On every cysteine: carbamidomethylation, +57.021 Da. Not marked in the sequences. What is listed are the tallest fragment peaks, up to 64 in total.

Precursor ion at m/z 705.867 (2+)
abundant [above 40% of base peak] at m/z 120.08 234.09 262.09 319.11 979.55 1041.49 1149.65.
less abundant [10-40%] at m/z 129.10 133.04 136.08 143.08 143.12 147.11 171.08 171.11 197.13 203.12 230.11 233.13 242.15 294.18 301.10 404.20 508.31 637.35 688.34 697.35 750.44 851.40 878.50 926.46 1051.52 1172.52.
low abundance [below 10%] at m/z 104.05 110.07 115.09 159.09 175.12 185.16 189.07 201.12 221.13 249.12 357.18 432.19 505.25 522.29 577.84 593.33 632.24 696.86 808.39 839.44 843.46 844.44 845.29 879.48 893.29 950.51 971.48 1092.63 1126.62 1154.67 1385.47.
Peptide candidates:
* CTGLTQIETLFK	99%
Elemental formula: C62H103N15O20S
Monoisotopic mass: 1409.7225 Da
Matched intensity: 61%
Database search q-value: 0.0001
Protein: Creatine kinase B-type (CKB, P12277)
Protein positions: 254-265
Organism: Homo sapiens
Measured neutral mass: 1409.719 Da
Matched peaks: 979.55 -> y8 | 1149.65 -> y10 | 319.11 -> b3 | 262.09 -> b2 | 120.08 -> Imm-F | 234.09 -> a2 | 242.15 -> int QI | 147.11 -> y1 | 404.20 -> a4 | 637.35 -> y5 | 878.50 -> y7 | 230.11 -> int TQ | 294.18 -> y2 | 171.11 -> int GL | 750.44 -> y6 | 133.04 -> a1 | 143.12 -> int GL-28 | 508.31 -> y4 | 129.10 -> y1-18 | 301.10 -> b3-18 | 697.35 -> precursor-17^2 | 696.86 -> precursor-18^2 | 1092.63 -> y9 | 432.19 -> b4

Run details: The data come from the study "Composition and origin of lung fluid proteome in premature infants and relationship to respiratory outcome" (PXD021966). Material from Homo sapiens was analysed. Experimental condition: material: tracheal aspirate; clinical group: intubated premature infant with lung injury. Protease used: trypsin. Instrument: Q Exactive; fragmentation: HCD.